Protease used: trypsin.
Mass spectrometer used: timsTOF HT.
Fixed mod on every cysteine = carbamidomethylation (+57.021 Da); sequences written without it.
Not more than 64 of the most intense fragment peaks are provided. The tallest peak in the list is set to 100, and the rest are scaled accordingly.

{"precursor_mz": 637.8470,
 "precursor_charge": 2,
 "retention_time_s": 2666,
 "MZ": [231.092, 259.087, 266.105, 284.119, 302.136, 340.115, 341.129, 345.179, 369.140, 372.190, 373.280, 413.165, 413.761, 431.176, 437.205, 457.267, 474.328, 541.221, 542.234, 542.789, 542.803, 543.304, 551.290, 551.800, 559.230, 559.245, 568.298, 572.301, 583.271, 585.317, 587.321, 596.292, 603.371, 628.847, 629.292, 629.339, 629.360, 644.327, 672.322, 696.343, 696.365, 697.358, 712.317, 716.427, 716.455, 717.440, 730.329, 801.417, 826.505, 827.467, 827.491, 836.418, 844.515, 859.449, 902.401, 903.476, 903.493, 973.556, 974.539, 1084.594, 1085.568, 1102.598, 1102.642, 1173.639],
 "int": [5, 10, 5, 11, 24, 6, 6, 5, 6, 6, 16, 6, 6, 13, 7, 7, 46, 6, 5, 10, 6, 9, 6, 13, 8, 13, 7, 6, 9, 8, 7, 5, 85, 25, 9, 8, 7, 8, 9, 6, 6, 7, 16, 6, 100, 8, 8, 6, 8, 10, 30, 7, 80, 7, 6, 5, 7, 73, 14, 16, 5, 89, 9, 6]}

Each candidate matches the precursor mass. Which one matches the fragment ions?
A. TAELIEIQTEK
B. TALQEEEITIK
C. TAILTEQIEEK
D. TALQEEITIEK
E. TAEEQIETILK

Choice E, TAEEQIETILK.

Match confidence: 99%
Matched peaks:
- y6, 716.455
- y9, 1102.598
- y5, 603.371
- y7, 844.515
- y8, 973.556
- y4, 474.328
- y7-NH3, 827.491
- precursor-H2O 2+, 628.847
- b3, 302.136
- y3, 373.280
- y9-H2O, 1084.594
- b4, 431.176
- y9 2+, 551.800
- b3-H2O, 284.119
- b6, 672.322
- a6, 644.327
- b5, 559.230
- y7-H2O, 826.505
- precursor-NH3 2+, 629.339
- y10 2+, 587.321
- int(IETI), 457.267
- b8, 902.401
- y7-H2O 2+, 413.761
- y9-H2O 2+, 542.803
- b4-H2O, 413.165
- b5-H2O, 541.221
- y10, 1173.639
- y9-NH3, 1085.568